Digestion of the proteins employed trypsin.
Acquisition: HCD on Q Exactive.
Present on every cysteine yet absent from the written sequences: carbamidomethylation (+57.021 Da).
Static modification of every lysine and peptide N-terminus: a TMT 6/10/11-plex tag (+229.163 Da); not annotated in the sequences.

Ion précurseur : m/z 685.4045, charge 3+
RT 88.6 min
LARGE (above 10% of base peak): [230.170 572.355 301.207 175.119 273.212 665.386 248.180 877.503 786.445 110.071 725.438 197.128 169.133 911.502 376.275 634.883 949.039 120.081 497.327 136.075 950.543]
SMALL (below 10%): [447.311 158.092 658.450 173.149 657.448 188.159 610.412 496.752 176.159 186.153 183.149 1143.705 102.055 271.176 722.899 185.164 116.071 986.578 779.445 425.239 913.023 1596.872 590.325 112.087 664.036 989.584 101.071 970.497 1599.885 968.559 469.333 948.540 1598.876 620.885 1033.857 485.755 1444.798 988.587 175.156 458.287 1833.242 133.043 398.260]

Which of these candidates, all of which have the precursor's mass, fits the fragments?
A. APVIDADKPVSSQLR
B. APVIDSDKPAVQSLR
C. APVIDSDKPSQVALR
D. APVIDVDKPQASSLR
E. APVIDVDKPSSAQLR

Candidate A: APVIDADKPVSSQLR. Matched b and y fragment ions: 17 for A, 11 for B, 12 for C, 11 for D and 11 for E.

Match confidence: very strong
Matched peaks: y1 at 175.12; y5 at 590.33; y7 at 786.45; y8 at 1143.71; y8++ at 572.36; y10++ at 665.39; y11 at 1444.80; y11++ at 722.90; y12++ at 779.45; y14++ at 877.50; b1 at 301.21; b2 at 398.26; b3 at 497.33; b4 at 610.41; b5 at 725.44; b7 at 911.50; b8++ at 634.88; y1-NH3 at 158.09; y2-NH3 at 271.18; a1 at 273.21; a3 at 469.33; internal PV-CO at 169.13; internal PV at 197.13; internal PVID at 425.24; Imm-Q at 101.07; Imm-R-NH3 at 112.09; tag ion at 230.17